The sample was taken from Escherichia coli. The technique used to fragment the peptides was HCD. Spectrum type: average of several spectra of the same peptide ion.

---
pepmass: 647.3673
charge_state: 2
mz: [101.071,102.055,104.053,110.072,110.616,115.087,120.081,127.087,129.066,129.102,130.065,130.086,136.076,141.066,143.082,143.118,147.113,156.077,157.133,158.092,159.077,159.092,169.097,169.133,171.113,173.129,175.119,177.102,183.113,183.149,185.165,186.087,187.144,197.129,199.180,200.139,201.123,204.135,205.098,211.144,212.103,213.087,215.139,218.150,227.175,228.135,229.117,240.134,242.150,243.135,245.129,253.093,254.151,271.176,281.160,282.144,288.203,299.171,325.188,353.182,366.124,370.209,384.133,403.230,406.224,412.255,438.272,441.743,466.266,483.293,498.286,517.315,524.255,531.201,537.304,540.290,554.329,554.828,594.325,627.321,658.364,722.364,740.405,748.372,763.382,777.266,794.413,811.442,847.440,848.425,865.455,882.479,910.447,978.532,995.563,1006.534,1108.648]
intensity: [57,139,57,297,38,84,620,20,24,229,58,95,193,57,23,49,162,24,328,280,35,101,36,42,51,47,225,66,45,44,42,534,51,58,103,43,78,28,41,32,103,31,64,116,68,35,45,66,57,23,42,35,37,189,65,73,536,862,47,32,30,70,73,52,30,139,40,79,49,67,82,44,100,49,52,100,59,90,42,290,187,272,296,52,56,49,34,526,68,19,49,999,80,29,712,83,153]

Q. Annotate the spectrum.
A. 175.119 (y(1) +R), 288.203 (y(2) +L), 403.230 (y(3) +D), 540.290 (y(4) +H), 627.321 (y(5) +S), 740.405 (y(6) +L), 811.442 (y(7) +A), 406.224 (y(7) 2+), 882.479 (y(8) +A), 441.743 (y(8) 2+), 995.563 (y(9) +L), 498.286 (y(9) 2+), 1108.648 (y(10) +L), 554.828 (y(10) 2+), 186.087 (b(2) +NA), 299.171 (b(3) +L), 412.255 (b(4) +L), 483.293 (b(5) +A), 554.329 (b(6) +A), 1006.534 (b(10)), 794.413 (y(7)-NH3), 865.455 (y(8)-NH3), 978.532 (y(9)-NH3), 281.160 (b(3)-H2O), 282.144 (b(3)-NH3), 466.266 (b(5)-NH3), 537.304 (b(6)-NH3), 158.092 (a(2)), 271.176 (a(3)), 115.087 (int AA-CO), 143.082 (int AA), 173.129 (int LS-CO), 183.113 (int LS-H2O), 199.180 (int LL-CO), 201.123 (int LS), 227.175 (int LL), 229.117 (int DL), 253.093 (int HD), 110.072 (H immonium)

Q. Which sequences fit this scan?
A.
* NALLAALSHDLR (almost certain, 99%)

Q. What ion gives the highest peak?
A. The signal at m/z 882.479 is annotated y(8): the last 8 residues (AALSHDLR), charge 1+.